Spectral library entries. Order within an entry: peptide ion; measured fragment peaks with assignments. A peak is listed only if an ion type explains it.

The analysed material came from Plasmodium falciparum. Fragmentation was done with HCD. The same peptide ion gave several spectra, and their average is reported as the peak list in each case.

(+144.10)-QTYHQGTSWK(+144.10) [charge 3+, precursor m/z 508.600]
<peaks>
101.072(21) <imm Q>
110.072(91) <imm H>
136.077(26) <imm Y>
145.109(41) <whole tag>
159.093(10) <imm W>
273.170(10) <b1>
274.155(7) <y3-NH3 2+>
291.217(100) <y1>
337.675(14) <b4 2+>
374.219(15) <b2>
401.705(16) <b5 2+>
416.729(7) <y6-H2O 2+>
430.214(7) <b6 2+>
477.298(26) <y2>
502.930(10) <prec-NH3 3+>
519.272(7) <b3-H2O>
537.284(32) <b3>
564.331(22) <y3>
646.351(18) <a4>
665.380(9) <y4>
674.343(13) <b4>
704.391(5) <y5-H2O>
722.401(24) <y5>
833.435(8) <y6-NH3>
</peaks>
Certainty: confident

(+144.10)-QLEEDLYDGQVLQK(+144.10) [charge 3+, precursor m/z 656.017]
<peaks>
101.072(8) <imm Q>
102.055(11) <imm E>
136.076(98) <imm Y>
145.109(21) <whole tag>
173.057(9) <internal DG>
186.088(9) <internal GQ>
201.125(9) <internal DL-CO>
229.120(6) <internal DL>
273.169(10) <b1>
279.099(15) <internal YD>
291.217(100) <y1>
301.116(8) <internal DGQ>
386.255(7) <b2>
401.266(13) <y2-H2O>
402.249(32) <y2-NH3>
419.276(27) <y2>
515.298(15) <b3>
532.361(57) <y3>
631.430(21) <y4>
644.341(12) <b4>
759.369(74) <b5>
816.512(7) <y6>
872.454(48) <b6>
931.542(5) <y7>
1035.519(8) <b7>
1150.545(6) <b8>
</peaks>
Certainty: confident

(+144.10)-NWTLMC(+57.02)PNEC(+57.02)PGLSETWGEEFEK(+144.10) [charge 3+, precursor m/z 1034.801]
<peaks>
127.087(7) <internal PG-CO>
133.043(17) <imm C(cam)>
145.108(27) <whole tag>
155.082(26) <internal PG>
159.092(17) <imm W>
187.071(6) <internal GE>
201.123(9) <internal LS>
212.103(30) <internal PN>
244.093(11) <internal NE>
259.152(23) <b1>
268.166(12) <internal PGL>
291.215(100) <y1>
315.112(14) <internal C(+57.02)PG>
341.146(37) <internal PNE>
372.133(8) <internal C(+57.02)PN>
402.247(14) <y2-H2O>
420.258(34) <y2>
445.232(15) <b2>
501.177(23) <internal C(+57.02)PNE>
528.269(44) <b3-H2O>
546.280(32) <b3>
567.326(35) <y3>
585.291(7) <internal PGLSET>
631.365(11) <a4>
641.354(34) <b4-H2O>
659.363(69) <b4>
678.360(7) <y4-H2O>
696.371(22) <y4>
790.405(46) <b5>
825.413(11) <y5>
826.898(7) <y13 2+>
882.434(54) <y6>
922.441(14) <a6>
950.434(29) <b6>
1068.512(23) <y7>
1169.561(18) <y8>
1385.640(15) <y10>
</peaks>
Certainty: confident

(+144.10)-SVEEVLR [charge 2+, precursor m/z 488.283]
<peaks>
145.109(41) <whole tag>
157.109(5) <y1-H2O>
158.093(22) <y1-NH3>
175.119(100) <y1>
204.146(20) <a1>
232.142(41) <b1>
271.177(32) <y2-NH3>
288.203(10) <y2>
303.216(8) <a2>
331.211(13) <b2>
340.152(6) <internal VEE-H2O>
358.162(24) <internal VEE>
370.246(8) <y3-NH3>
387.273(25) <y3>
432.260(6) <a3>
460.254(29) <b3>
479.280(6) <prec-H2O 2+>
516.315(27) <y4>
561.303(6) <a4>
589.297(63) <b4>
645.359(21) <y5>
688.366(16) <b5>
744.428(27) <y6>
</peaks>
Certainty: confident

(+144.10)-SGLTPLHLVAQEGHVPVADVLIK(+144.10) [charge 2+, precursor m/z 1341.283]
<peaks>
110.071(19) <imm H>
145.108(17) <whole tag>
268.166(8) <internal PVA>
291.215(100) <y1>
348.203(8) <internal PLH>
374.253(32) <a3>
383.194(30) <internal PVAD>
402.247(31) <b3>
404.299(84) <y2>
461.287(9) <internal PLHL>
482.260(17) <internal PVADV>
485.285(65) <b4-H2O>
503.295(43) <b4>
517.383(62) <y3>
560.356(9) <internal PLHLV>
595.346(31) <internal PVADVL>
600.349(8) <b5>
616.453(67) <y4>
685.437(13) <a6>
713.432(42) <b6>
731.479(16) <y5>
792.936(23) <b14 2+>
802.517(22) <y6>
822.497(34) <a7>
842.468(14) <b15 2+>
850.489(64) <b7>
935.577(6) <a8>
963.574(38) <b8>
998.638(100) <y8>
1033.563(13) <b19 2+>
1034.066(18) <b19 2+ M+1>
1062.645(28) <b9>
1097.708(15) <y9>
1133.681(9) <b10>
1332.777(9) <prec-NH3 2+>
1584.858(12) <b14>
</peaks>
Certainty: confident